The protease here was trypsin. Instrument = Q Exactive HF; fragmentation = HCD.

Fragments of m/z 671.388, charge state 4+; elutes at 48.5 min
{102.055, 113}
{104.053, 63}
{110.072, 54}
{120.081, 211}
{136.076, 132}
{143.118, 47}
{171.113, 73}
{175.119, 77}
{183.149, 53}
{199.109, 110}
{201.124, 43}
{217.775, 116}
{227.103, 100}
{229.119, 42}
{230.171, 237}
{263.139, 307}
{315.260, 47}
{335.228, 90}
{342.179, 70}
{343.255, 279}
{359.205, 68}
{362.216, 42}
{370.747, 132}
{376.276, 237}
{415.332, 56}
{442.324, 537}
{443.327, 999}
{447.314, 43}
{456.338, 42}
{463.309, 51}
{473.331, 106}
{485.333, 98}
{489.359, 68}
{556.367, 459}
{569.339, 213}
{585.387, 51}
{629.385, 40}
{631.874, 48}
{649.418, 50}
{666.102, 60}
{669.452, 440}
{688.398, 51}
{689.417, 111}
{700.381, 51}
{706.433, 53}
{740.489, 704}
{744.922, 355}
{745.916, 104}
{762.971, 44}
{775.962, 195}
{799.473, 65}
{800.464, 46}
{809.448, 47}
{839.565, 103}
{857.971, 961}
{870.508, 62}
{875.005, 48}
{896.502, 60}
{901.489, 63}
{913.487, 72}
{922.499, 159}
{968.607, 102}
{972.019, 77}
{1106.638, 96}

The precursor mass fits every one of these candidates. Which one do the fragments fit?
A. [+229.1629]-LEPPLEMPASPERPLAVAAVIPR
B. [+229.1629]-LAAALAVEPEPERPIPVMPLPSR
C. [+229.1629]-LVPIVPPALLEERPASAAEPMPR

Answer: B
A count of matched b and y ions gives 3 for A, 19 for B and 3 for C.

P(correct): 99%
Peak annotations:
imm E: 102.055
imm M: 104.053
int(AV-CO): 143.118
int(AV): 171.113
y1: 175.119
int(EP-CO): 199.109
int(VE-CO): 201.124
int(EP): 227.103
int(VE): 229.119
tag ion: 230.171
a1: 315.260
y3-NH3: 342.179
b1: 343.255
y3: 359.205
b3: 485.333
b4: 556.367
y5: 569.339
y11++: 631.874
b5: 669.452
y6: 700.381
b6: 740.489
y13++: 744.922
y14++: 809.448
b7: 839.565
y15++: 857.971
y8: 896.502
y16-H2O++: 913.487
y16++: 922.499
b8: 968.607
y17++: 972.019
y10: 1106.638